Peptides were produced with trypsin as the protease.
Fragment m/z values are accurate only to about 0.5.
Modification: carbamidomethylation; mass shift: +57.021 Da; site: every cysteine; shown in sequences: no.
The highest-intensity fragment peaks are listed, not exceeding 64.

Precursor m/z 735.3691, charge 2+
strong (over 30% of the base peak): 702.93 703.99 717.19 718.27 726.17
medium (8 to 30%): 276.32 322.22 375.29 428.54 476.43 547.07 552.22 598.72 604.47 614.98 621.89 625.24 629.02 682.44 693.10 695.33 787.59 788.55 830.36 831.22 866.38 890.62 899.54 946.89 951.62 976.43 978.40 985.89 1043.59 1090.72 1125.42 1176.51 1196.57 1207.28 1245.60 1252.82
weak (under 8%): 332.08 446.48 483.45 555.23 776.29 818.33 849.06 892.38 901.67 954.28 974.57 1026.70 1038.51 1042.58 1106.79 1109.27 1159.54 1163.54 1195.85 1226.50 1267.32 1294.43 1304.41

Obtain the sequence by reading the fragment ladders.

The 2+ precursor at m/z 735.3691 corresponds to a neutral mass of 1468.724 Da.

y ladder (C-terminus first), start = water + proton (19.018):
y2 276.32: +257.30 = possibly A + W, or C(+57.02) + P, or E + K/Q, or R + T (order not shown)
y3 375.29: +98.97 = V
y4 476.43: +101.14 = T
y5 604.47: +128.04 = K/Q
y6 717.19: +112.72 = L/I
y7 788.55: +71.36 = A
y(n) 978.40: +189.85 = unidentified residues
y(n) 1125.42: +147.02 = perhaps F, or M(+15.99)
y(n) 1196.57: +71.15 = A
The last y ion falls 273.16 short of MH+, which corresponds to possibly C(+57.02) + L/I, or S + W (order not shown)

b series, reading in from the N-terminus, initial value a proton (1.007):
b(n) 682.44: +681.43 = unidentified residues
b(n) 866.38: +183.94 = possibly A + L/I, or P + S (order not shown)

Putting the steps together: [273.16 Da]A[147.02 Da][189.85 Da]AL(K/Q)TV[257.30 Da]. This is not a full sequence. L stands for leucine or isoleucine, which have the same mass.

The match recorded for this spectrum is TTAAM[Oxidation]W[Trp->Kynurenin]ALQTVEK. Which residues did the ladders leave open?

TTA accounts for the 273.16 gap (calc. 273.132).
M[Oxidation] accounts for the 147.02 gap (calc. 147.035).
W[Trp->Kynurenin] accounts for the 189.85 gap (calc. 190.074).
EK accounts for the 257.30 gap (calc. 257.138).
Whole peptide: calculated 1468.723 Da, measured 1468.724.

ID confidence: probable, 90%
What each peak is: 276.32 y2; 375.29 y3; 476.43 y4; 604.47 y5; 682.44 b6; 717.19 y6; 718.27 y6 isotope; 726.17 p-H2O++; 788.55 y7; 866.38 b8; 976.43 b9-H2O; 978.40 y8; 1125.42 y9; 1176.51 b11-H2O; 1196.57 y10